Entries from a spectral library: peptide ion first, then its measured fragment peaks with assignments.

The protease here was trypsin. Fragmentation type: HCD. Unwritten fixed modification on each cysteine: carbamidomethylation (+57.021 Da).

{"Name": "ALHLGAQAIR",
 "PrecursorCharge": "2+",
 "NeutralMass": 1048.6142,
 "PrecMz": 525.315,
 "ions": [[101.071, 3, "Q immonium"], [102.155, 2], [103.016, 2], [104.680, 1], [106.789, 2], [108.407, 2], [110.071, 30, "H immonium"], [116.840, 2], [117.364, 2], [120.044, 8], [120.081, 8], [120.918, 2], [129.102, 26], [130.086, 7], [135.521, 2], [136.076, 4], [136.707, 2], [137.062, 2], [147.113, 17], [148.509, 7], [150.337, 2], [157.133, 15, "a2"], [166.587, 2], [172.566, 2], [174.429, 2], [175.119, 11, "y1"], [178.317, 65], [178.323, 6], [185.128, 14, "b2"], [188.222, 2], [189.534, 2], [190.268, 3], [200.017, 2], [200.139, 4], [201.123, 3], [203.796, 3], [223.155, 10, "internal-LH-CO"], [226.118, 5], [235.107, 10], [240.134, 3], [242.872, 3], [244.129, 3], [251.150, 15, "internal-LH"], [256.166, 3], [262.140, 23], [263.102, 6], [266.020, 2], [272.171, 4], [278.197, 3], [303.464, 3], [304.177, 12, "b3-H2O"], [322.187, 58, "b3"], [323.419, 3], [378.967, 3], [379.134, 3], [410.211, 17], [424.249, 3], [429.255, 3, "b9-H2O 2+"], [433.254, 78, "y8 2+"], [435.271, 8, "b4"], [435.962, 3], [439.343, 3], [441.220, 3], [466.801, 3], [480.859, 3], [487.297, 4, "y4"], [493.244, 3], [507.795, 5], [508.211, 11], [518.945, 3], [531.288, 4], [554.304, 8], [558.334, 4, "y5"], [606.334, 3], [615.356, 100, "y6"], [639.355, 5], [667.387, 9], [707.690, 3], [714.063, 3], [727.336, 3], [728.440, 67, "y7"], [762.048, 3], [762.423, 5, "b8"], [795.446, 6], [821.344, 13], [822.407, 5], [865.498, 17, "y8"], [866.488, 13], [867.467, 5], [935.428, 3], [1047.514, 4], [1049.593, 3]]}
Confidence: very high

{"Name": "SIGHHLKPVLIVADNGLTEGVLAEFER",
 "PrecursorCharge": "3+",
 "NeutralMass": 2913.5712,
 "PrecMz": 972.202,
 "ions": [[169.133, 6, "internal-PV-CO"], [173.128, 8, "a2"], [175.118, 8, "y1"], [178.318, 12], [197.128, 7, "internal-PV"], [199.180, 3, "internal-LI-CO"], [201.123, 3, "b2"], [213.159, 3, "internal-VL"], [227.175, 3, "internal-LI"], [304.161, 4, "y2"], [310.212, 10, "internal-PVL"], [367.208, 3, "a4"], [395.203, 6, "b4"], [395.301, 3], [400.182, 3, "internal-VADN"], [423.296, 6, "internal-PVLI"], [451.229, 13, "y3"], [485.284, 3, "b9 2+"], [504.267, 3, "a5"], [522.364, 4, "internal-PVLIV"], [527.829, 7], [532.262, 8, "b5"], [541.826, 18, "b10 2+"], [551.390, 3], [568.851, 3], [577.345, 4], [580.272, 14, "y4"], [584.371, 14], [591.360, 7], [598.368, 26, "b11 2+"], [617.352, 4, "a6"], [619.889, 3], [626.879, 4], [627.335, 3, "b6-H2O"], [627.380, 4], [633.902, 7], [634.392, 3], [645.346, 22, "b6"], [647.902, 20, "b12 2+"], [651.309, 30, "y5"], [683.421, 11, "b13 2+"], [720.392, 3], [740.935, 15, "b14 2+"], [764.393, 40, "y6"], [773.440, 17, "b7"], [776.932, 3], [789.446, 4, "b15-NH3 2+"], [797.955, 9, "b15 2+"], [817.462, 3, "b16-H2O 2+"], [817.957, 7, "b16-NH3 2+"], [826.467, 31, "b16 2+"], [860.501, 7], [863.461, 14, "y7"], [869.011, 5], [869.513, 7], [874.501, 5, "b17-NH3 2+"], [882.529, 3], [883.008, 11, "b17 2+"], [886.525, 3], [913.462, 2], [916.017, 3], [920.482, 65, "y8"], [924.525, 6, "b18-H2O 2+"], [933.532, 5, "b18 2+"], [955.544, 4], [966.526, 5, "precursor-NH3 3+"], [969.561, 7, "b9"], [989.048, 5, "b19-H2O 2+"], [989.547, 6, "b19-NH3 2+"], [998.053, 5, "b19 2+"], [1018.056, 3, "b20-NH3 2+"], [1018.555, 5, "b20-NH3 2+ M+1"], [1026.563, 7, "b20 2+"], [1031.514, 4, "y9-H2O"], [1049.524, 47, "y9"], [1060.526, 3], [1062.101, 3], [1067.591, 3, "b21-NH3 2+"], [1076.098, 7, "b21 2+"], [1082.645, 12, "b10"], [1116.612, 3], [1132.562, 3, "y10-H2O"], [1132.643, 3, "b22 2+"], [1150.572, 100, "y10"], [1195.729, 20, "b11"], [1263.655, 19, "y11"], [1294.796, 14, "b12"], [1320.677, 36, "y12"], [1365.834, 6, "b13"], [1417.694, 4, "y13-NH3"], [1434.719, 20, "y13"], [1480.859, 8, "b14"], [1531.738, 4, "y14-H2O"], [1532.724, 8, "y14-NH3"], [1549.745, 25, "y14"], [1602.774, 3, "y15-H2O"], [1603.764, 8, "y15-NH3"], [1620.782, 27, "y15"], [1702.829, 4, "y16-NH3"], [1719.851, 14, "y16"]]}
Confidence: very high